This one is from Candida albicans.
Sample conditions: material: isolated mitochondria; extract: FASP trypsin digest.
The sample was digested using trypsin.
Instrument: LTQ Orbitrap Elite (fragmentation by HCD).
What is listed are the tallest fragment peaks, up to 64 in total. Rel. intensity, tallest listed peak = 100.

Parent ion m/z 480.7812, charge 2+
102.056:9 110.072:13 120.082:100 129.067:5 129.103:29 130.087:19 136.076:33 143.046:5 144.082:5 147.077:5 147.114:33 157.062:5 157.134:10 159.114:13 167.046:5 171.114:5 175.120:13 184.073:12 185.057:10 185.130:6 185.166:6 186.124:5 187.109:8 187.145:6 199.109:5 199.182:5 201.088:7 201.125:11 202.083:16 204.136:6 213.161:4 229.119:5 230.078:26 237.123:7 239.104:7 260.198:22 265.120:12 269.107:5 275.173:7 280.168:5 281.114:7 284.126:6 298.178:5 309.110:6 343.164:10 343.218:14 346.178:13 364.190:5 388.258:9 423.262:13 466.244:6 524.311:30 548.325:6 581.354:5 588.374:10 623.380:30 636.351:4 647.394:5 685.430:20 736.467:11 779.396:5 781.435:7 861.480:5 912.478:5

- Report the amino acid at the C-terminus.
  Lysine (K).

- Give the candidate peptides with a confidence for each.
  AGFPTVLGAK - 0.98

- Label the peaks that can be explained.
  147.114	y1 +K
275.173	y3 +GA
388.258	y4 +L
588.374	y6 +TV
685.430	y7 +P
343.218	y7²⁺
129.067	b2 +AG
129.103	y1-H2O
130.087	y1-NH3
201.125	y2-NH3
280.168	internal PTV-H2O
298.178	internal PTV
346.178	internal FPT
120.082	imm. F

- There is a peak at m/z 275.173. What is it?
  The peak at m/z 275.173 is the ion y3, which here means the last 3 residues (GAK), charge 1+.

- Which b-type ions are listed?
  b2.

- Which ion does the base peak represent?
  At m/z 120.082 the ion is imm. F, which denotes the immonium ion of phenylalanine.